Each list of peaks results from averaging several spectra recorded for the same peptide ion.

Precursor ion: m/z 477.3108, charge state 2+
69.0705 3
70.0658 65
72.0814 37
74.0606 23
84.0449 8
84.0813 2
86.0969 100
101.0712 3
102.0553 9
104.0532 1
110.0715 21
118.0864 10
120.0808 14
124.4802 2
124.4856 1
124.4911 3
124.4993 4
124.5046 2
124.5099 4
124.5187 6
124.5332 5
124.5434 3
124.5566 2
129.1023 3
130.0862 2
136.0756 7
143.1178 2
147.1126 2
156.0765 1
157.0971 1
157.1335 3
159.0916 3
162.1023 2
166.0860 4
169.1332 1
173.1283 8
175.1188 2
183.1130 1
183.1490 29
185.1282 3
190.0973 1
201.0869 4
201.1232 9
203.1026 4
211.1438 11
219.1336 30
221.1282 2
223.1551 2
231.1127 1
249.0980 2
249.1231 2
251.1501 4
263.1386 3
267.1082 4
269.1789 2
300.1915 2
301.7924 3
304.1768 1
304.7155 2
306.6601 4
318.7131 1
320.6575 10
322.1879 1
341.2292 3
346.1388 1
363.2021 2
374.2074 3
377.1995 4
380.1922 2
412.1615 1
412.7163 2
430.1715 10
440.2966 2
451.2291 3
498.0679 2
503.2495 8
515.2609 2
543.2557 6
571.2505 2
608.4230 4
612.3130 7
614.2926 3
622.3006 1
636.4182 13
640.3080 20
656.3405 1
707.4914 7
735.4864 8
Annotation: 118.0864 y1 +V, 219.1336 y2 +T, 185.1282 b2 +AL, 341.2292 b3 +R, 440.2966 b4 +V, 269.1789 b5^2 +P, 636.4182 b6 +V, 318.7131 b6^2, 735.4864 b7 +V, 201.1232 y2-H2O, 300.1915 y3-H2O, 157.1335 a2, 608.4230 a6, 707.4914 a7, 70.0658 immonium P, 72.0814 immonium V, 74.0606 immonium T, 86.0969 immonium L/I
Plausible peptides:
1. ALRVPVVTV, probability 99%
Modifications: none
Theoretical neutral mass: 952.6070 Da
Matched intensity: 51%
Backbone bonds with an ion: 7 of 8
From protein: Alanine racemase, catabolic (dadX, P29012)
Taxon: Escherichia coli

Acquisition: Derived from Escherichia coli. The method of fragmentation was HCD.